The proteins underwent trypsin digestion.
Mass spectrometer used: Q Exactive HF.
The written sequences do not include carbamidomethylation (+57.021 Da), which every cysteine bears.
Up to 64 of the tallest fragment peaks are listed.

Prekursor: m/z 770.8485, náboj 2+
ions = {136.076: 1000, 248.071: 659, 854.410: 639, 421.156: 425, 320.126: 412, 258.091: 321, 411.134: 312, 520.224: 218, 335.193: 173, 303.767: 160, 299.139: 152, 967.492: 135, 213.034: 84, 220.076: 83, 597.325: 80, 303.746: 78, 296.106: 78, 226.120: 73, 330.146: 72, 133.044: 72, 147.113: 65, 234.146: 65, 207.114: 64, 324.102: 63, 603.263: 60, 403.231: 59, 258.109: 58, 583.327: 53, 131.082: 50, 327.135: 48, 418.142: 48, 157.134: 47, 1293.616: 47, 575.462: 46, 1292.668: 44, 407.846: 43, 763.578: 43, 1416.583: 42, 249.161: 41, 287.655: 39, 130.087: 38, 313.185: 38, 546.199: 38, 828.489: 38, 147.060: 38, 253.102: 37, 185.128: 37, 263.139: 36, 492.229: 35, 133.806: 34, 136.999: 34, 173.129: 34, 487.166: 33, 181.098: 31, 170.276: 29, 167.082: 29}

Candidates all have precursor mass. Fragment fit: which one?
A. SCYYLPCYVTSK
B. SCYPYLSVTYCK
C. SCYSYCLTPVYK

Best fit: A

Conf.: firm, 99%
Ions assigned: {"147.113": "y1", "234.146": "y2", "335.193": "y3", "597.325": "y5", "854.410": "y7", "967.492": "y8", "1293.616": "y10", "248.071": "b2", "411.134": "b3", "130.087": "y1-NH3", "220.076": "a2", "258.091": "internal PC", "263.139": "internal YV", "296.106": "internal CY-CO", "299.139": "internal YY-CO", "324.102": "internal CY", "327.135": "internal YY", "421.156": "internal PCY", "487.166": "internal CYY", "520.224": "internal PCYV", "133.044": "immonium C(cam)", "136.076": "immonium Y"}